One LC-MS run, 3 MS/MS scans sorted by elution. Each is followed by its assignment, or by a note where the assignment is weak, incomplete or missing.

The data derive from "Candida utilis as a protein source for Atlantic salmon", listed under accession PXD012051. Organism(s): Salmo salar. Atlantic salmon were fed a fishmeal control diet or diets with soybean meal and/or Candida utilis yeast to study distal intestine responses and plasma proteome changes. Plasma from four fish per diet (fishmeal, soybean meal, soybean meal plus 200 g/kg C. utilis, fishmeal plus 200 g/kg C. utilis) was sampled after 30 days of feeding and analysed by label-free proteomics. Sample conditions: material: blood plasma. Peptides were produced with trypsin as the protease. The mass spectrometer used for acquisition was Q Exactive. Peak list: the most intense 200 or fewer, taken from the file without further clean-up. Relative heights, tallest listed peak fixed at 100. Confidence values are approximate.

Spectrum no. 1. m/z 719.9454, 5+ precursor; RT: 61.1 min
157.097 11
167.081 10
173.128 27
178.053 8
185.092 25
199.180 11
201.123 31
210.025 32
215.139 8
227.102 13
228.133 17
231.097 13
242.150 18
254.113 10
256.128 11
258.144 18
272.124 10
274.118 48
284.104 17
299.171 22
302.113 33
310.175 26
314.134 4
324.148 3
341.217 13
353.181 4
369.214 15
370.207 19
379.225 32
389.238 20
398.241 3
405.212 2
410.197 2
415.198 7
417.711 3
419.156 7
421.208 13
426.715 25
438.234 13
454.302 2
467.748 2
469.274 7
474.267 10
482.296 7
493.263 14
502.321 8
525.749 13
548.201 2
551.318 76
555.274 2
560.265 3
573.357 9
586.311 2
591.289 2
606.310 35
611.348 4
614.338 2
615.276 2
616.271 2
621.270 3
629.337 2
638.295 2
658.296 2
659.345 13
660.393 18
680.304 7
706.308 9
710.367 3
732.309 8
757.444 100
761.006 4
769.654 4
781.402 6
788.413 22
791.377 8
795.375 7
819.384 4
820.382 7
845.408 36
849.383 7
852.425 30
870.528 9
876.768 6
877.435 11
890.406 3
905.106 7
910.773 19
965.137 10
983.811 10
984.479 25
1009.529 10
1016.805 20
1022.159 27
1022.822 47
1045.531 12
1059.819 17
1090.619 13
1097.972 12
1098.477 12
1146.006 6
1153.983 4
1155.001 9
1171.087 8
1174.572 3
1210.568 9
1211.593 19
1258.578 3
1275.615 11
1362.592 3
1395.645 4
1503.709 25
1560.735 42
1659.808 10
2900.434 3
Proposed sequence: ISTTENGYTC[+57.0215]QHWN[+0.9840]AQKPHNHGYIPSALLEK
Conf.: 55%
Could also be: ISTTENGYTC[+57.0215]QHWNAQ[+0.9840]KPHNHGYIPSALLEK (20%); ISTTEN[+0.9840]GYTC[+57.0215]QHWNAQKPHNHGYIPSALLEK (10%); anything else (15%)
Protein match: Plasminogen (LOC106571394, A0A1S3MAB2)
Peaks accounted for (first sequence): 173.128 -> a2, 201.123 -> b2, 256.128 -> int. PSA, 258.144 -> y2-H2O, 369.214 -> int. IPSA, 379.225 -> y7^2+, 389.238 -> y3, 482.296 -> int. PSALL, 502.321 -> y4, 573.357 -> y5, 614.338 -> y11^2+, 660.393 -> y6, 706.308 -> int. PHNHGY, 757.444 -> y7, 788.413 -> y14^2+, 870.528 -> y8, 910.773 -> y23^3+, 965.137 -> y24^3+, 1009.529 -> y18^2+, 1022.159 -> y26^3+, 1090.619 -> y10, 1171.087 -> y20^2+

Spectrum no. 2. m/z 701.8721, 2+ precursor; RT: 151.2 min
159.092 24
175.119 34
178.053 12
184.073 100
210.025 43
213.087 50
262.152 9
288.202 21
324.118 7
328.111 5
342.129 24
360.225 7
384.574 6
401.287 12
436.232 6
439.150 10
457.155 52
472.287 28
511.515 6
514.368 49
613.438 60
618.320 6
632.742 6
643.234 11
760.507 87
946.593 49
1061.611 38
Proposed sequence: [+26.0157]-EGEDWFVLILR
Conf.: 90%
Protein match: Sex hormone-binding globulin (shbg, A0A1S3N6W1)
Order not shown by the fragments: E1-G2
Peaks accounted for: 159.092 -> immonium W, 175.119 -> y1, 213.087 -> b2, 288.202 -> y2, 324.118 -> b3-H2O, 342.129 -> b3, 360.225 -> int. FVL, 401.287 -> y3, 439.150 -> b4-H2O, 457.155 -> b4, 514.368 -> y4, 613.438 -> y5, 643.234 -> b5, 760.507 -> y6, 946.593 -> y7, 1061.611 -> y8

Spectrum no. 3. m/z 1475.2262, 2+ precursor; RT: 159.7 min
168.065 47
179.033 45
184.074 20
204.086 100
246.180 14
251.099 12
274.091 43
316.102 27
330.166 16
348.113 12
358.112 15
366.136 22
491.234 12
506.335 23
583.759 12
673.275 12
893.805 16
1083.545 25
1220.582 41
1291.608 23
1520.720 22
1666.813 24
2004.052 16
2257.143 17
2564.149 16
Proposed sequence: LTDYSLDNFLVEVFAHGFEEDFIVK at M+2
Conf.: 85%
Could also be: anything else (15%)
Protein match: Inter-alpha-trypsin inhibitor heavy chain H3 (LOC106582936, A0A1S3P3C3)
Order not shown by the fragments: L1-D3, Y4-V11, E12-F14, G17-D21, F22-I23, V24-K25
Peaks accounted for: 246.180 -> y2, 330.166 -> b3, 506.335 -> y4, 1083.545 -> y9, 1220.582 -> y10, 1291.608 -> y11, 1520.720 -> y13-NH3, 1666.813 -> y14